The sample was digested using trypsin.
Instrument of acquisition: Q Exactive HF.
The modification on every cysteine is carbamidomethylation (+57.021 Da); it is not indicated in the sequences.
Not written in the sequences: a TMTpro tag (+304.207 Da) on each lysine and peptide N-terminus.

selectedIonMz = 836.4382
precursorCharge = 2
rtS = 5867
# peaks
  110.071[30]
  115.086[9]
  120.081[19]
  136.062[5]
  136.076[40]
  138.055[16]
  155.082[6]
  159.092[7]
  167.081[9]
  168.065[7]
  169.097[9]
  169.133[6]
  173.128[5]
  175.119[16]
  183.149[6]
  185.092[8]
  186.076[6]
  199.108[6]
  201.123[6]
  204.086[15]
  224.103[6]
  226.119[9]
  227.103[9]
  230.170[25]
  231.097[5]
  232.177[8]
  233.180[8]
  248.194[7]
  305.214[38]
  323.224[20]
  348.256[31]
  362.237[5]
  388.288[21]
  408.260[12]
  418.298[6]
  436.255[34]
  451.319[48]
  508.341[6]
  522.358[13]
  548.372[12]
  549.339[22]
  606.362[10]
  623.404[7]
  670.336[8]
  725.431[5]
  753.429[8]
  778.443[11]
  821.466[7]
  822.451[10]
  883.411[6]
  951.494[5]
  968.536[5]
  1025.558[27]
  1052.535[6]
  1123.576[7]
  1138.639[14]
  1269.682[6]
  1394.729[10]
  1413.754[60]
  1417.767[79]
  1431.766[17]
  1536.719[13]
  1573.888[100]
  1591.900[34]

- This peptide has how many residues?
  9 residues long.

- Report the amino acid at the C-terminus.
  Lysine, written K.

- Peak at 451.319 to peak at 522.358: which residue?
  Peak-to-peak difference 71.039; matches alanine (A), residue mass 71.037.

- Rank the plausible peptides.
  1. MIGFS(+79.97)ETAK [confident, 98%]

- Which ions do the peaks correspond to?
  120.081 imm. F; 305.214 intact tag; 408.260 a1; 436.255 b1; 451.319 y1; 522.358 y2; 549.339 b2; 606.362 b3; 623.404 y3; 725.431 a4; 753.429 b4; 821.466 y5-H3PO4; 822.451 b5-H3PO4; 951.494 b6-H3PO4; 968.536 y6-H3PO4; 1025.558 y7-H3PO4; 1052.535 b7-H3PO4; 1123.576 b8-H3PO4; 1138.639 y8-H3PO4